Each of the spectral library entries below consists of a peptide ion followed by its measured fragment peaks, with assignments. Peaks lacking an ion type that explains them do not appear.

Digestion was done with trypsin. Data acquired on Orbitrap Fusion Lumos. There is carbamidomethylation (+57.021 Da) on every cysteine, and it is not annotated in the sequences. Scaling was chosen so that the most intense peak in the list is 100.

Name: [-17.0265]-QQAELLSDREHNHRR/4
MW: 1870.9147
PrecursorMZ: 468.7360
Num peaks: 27
173.093 4 internal AE-CO
175.120 10 y1
201.088 13 internal AE
212.104 13 a2
223.072 5 b2-NH3
240.099 37 b2
294.109 6 b3-NH3
311.136 14 b3
314.172 4 internal AEL
335.514 8 y7+++
360.195 11 y5++
402.867 19 y9+++
423.152 6 b4-NH3
440.562 43 y10+++
478.257 61 y11+++
478.591 65 y11+++ 13C
502.768 7 y7++
521.271 41 y12+++
521.605 48 y12+++ 13C
544.950 75 y13+++
545.285 100 y13+++ 13C
595.285 12 y9-NH3++
603.797 6 y9++
651.827 9 y10-NH3++
660.339 7 y10++
708.370 5 y11-NH3++
716.881 4 y11++
Confidence: 99%

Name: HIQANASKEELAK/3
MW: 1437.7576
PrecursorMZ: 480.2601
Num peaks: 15
129.102 100 y1-H2O
130.087 52 y1-NH3
147.113 92 y1
218.151 41 y2
223.156 64 a2
251.151 56 b2
379.211 31 b3
554.773 29 b10++
564.290 79 b5
586.306 38 y11-NH3++
589.320 60 y5
594.817 41 y11++
635.327 46 b6
651.357 35 y12++
804.450 37 y7
Confidence: 99%